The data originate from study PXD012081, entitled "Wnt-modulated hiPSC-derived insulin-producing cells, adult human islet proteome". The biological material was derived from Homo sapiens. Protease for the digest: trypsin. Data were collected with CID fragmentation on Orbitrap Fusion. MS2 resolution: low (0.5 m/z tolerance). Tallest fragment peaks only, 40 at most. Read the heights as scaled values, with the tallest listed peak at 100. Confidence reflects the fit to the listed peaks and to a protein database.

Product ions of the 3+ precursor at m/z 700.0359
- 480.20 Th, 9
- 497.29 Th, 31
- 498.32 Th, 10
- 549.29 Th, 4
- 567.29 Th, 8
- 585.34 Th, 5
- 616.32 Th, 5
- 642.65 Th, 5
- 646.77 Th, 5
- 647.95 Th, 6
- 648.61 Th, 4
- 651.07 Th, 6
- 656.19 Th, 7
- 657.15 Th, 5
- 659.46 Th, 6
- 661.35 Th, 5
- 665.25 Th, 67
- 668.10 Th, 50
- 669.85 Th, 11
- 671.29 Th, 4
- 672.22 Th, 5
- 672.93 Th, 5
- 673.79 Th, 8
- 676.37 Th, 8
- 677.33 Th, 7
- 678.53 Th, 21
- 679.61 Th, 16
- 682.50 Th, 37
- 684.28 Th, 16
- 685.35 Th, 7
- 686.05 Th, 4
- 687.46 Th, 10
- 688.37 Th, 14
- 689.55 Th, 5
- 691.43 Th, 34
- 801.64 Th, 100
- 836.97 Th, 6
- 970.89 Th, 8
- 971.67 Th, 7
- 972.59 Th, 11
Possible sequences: {"(+229.16)-GEAEGQAEAK(+229.16)GDAPGPR": "good"}
PTMs: a TMT 6/10/11-plex tag on the N-terminus and a TMT 6/10/11-plex tag on K10 | Chemical formula: C82[13C]8H146N24[15N]2O31 | Monoisotopic mass: 2097.0856 Da | Mass error: +0.1 ppm | Bond coverage: 1 of 16 | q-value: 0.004 | Source protein: Cell growth regulator with EF hand domain protein 1 (CGREF1, Q99674) | Position in protein: 223-239 | Precursor neutral mass: 2097.086 Da | Order not fixed by the main ion series: G1-D12, A13-R17
Fragment assignments:
801.64: b6 or b12++
497.29: y5
498.32: y5 iso1